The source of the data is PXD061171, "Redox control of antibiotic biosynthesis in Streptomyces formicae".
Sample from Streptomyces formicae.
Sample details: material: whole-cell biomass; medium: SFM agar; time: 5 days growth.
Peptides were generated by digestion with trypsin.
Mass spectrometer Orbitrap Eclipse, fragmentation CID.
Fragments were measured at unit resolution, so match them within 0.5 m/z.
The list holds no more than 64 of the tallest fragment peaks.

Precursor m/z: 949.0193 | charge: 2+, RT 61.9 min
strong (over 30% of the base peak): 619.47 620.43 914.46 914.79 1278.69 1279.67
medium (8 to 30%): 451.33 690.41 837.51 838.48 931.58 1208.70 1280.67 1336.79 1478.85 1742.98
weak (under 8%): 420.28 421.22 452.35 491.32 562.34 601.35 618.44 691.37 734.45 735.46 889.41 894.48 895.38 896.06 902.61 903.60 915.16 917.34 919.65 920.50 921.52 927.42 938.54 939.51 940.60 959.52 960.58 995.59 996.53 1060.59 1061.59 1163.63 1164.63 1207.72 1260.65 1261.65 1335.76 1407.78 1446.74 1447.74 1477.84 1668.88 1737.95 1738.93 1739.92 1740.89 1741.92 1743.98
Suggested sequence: (+304.21)-DAAGAFTGPADPAK(+304.21)
Conf.: 99%
Lower-ranked matches: nothing close
Modifications: a TMTpro tag on the N-terminus and a TMTpro tag on K14
Intensity explained: 45%
Bonds covered: 10 of 13
Protein's organism: Streptomyces formicae
Matched peaks:
420.28: b1
421.22: b1 isotope
451.33: y1
452.35: y1 isotope
491.32: b2
562.34: b3
601.35: b4-H2O
619.47: y3
620.43: y3 isotope
690.41: b5
691.37: b5 isotope
734.45: y4
735.46: y4 isotope
837.51: b6
902.61: y6
920.50: b7-H2O
921.52: b7-NH3
938.54: b7
939.51: b7 isotope
959.52: y7
995.59: b8
1060.59: y8
1163.63: b10
1207.72: y9
1278.69: y10 or b11
1335.76: y11
1446.74: b13
1477.84: y13